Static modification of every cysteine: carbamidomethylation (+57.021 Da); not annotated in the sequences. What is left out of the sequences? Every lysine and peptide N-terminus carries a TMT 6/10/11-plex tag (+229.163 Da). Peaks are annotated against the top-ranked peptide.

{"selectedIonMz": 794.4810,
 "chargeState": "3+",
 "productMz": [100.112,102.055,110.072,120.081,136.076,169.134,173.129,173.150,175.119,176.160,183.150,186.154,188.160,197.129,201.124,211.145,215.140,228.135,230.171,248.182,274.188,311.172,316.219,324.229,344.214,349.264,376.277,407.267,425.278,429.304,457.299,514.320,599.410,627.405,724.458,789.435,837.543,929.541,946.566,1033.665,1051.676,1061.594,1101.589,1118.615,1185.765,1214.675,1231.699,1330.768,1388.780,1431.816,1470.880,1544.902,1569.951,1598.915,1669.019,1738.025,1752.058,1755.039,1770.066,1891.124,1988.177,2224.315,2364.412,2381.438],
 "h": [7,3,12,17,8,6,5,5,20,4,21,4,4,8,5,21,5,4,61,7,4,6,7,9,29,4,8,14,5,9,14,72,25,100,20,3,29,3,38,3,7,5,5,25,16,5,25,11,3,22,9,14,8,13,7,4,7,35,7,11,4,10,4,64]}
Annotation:
m/z 175.119: y1
m/z 274.188: y2
m/z 946.566: y6
m/z 1061.594: y7
m/z 1118.615: y8
m/z 1231.699: y9
m/z 1330.768: y10
m/z 1431.816: y11
m/z 1544.902: y12
m/z 1755.039: y14
m/z 344.214: b1
m/z 457.299: b2
m/z 514.320: b3
m/z 627.405: b4
m/z 724.458: b5
m/z 837.543: b6
m/z 1051.676: b8
m/z 929.541: y6-NH3
m/z 1101.589: y8-NH3
m/z 1214.675: y9-NH3
m/z 1738.025: y14-NH3
m/z 1033.665: b8-H2O
m/z 316.219: a1
m/z 429.304: a2
m/z 599.410: a4
m/z 2381.438: precursor
m/z 173.129: int TV-CO
m/z 183.150: int IP-CO
m/z 197.129: int IT-H2O
m/z 201.124: int TV
m/z 211.145: int IP
m/z 215.140: int IT
m/z 324.229: int IPI
m/z 425.278: int PIIT
m/z 230.171: intact tag
Likeliest peptide: NLGIPIITVLGDSKNNVR [almost certain, 99%]
Modifications: only the fixed ones
Calculated mass: 2380.4208 Da
Precursor error: +0.2 ppm
Intensity explained: 77%
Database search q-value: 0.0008
From protein: Cytoskeleton-associated protein 5 (CKAP5, Q14008)
Organism: Homo sapiens
Neutral mass: 2380.421 Da

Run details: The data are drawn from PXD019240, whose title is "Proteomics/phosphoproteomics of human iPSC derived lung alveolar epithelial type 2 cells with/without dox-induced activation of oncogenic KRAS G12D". The sample was prepared from Homo sapiens. Conditions of this sample: strain: iPSC line with NKX2-1 GFP and SFTPC tdTomato reporters; material: iPSC-derived alveolar epithelial type 2 cells; genotype: doxycycline-inducible KRAS G12D in AAVS1; extract: whole proteome; tmt mix: doxycycline vs vehicle. Enzyme: trypsin. Source instrument: Q Exactive HF-X. The peak lists were processed by MaxQuant, which moves fragments of known charge to their 1+ m/z.